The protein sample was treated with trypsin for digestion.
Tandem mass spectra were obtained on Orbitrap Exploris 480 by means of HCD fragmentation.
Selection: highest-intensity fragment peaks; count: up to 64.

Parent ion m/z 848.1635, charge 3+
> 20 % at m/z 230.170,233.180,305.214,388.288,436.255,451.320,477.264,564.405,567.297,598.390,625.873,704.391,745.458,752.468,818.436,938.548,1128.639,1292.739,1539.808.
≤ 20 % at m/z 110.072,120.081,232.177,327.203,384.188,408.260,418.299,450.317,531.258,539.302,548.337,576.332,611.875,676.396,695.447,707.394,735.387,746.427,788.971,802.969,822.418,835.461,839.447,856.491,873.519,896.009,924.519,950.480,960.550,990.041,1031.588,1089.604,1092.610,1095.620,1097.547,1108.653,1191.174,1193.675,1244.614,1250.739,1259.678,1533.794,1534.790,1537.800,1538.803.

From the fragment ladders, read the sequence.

Precursor at m/z 848.1635 and 3+, hence neutral mass 2541.469 Da.

y series, C-terminal end first, starting from the mass of water plus a proton (19.018):
y1 451.320: +432.302 = K(+304.21)
y2 564.405: +113.085 = L/I
y3 695.447: +131.042 = M
y4 752.468: +57.021 = G
y5 938.548: +186.080 = W
y7 1108.653: +170.105 = tentatively A + V, or G + L/I, order unknown
y9 1292.739: +184.086 = tentatively P + S, order unknown
From the last y ion to the whole peptide (MH+): 1249.74 = a gap (residues unknown)

b-ion ladder, read starting at the N-terminus, from a single proton (1.007):
b2 477.264: +476.257 = tentatively D + G, after taking off the terminal +304.21, order unknown
b3 576.332: +99.068 = V
b4 704.391: +128.059 = Q
b5 818.436: +114.045 = N
b6 1250.739: +432.303 = K(+304.21)

Result: {476.257}VQNK[TMTpro]{184.086}{170.105}WGMLK[TMTpro], incomplete where a mass is shown. Each L may be isoleucine.

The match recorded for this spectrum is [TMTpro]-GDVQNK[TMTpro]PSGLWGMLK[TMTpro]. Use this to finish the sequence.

[TMTpro]-GD accounts for the 476.257 gap (calc. 476.256).
PS accounts for the 184.086 gap (calc. 184.085).
GL accounts for the 170.105 gap (calc. 170.106).
Calculated mass 2541.456 Da; observed 2541.469 Da.

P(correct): 0.99
Identified fragments:
451.320  y_1
564.405  y_2
695.447  y_3
752.468  y_4
938.548  y_5
1108.653  y_7
1292.739  y_9
477.264  b_2
576.332  b_3
704.391  b_4
818.436  b_5
1250.739  b_6
625.873  b_6++
746.427  b_9++
802.969  b_10++
896.009  b_11++
924.519  b_12++
990.041  b_13++
548.337  a_3
676.396  a_4
305.214  cleaved tag
Likely interfering peptide: [TMTpro]-MMPASQFFK[TMTpro] (2+), giving b_2 567.297, y_2 598.390, b_4 735.387, y_3 745.458, b_5 822.418, y_4 873.519, b_6 950.480, y_5 960.550, y_6 1031.588, b_7 1097.547, y_7 1128.639, b_8 1244.614, y_8 1259.678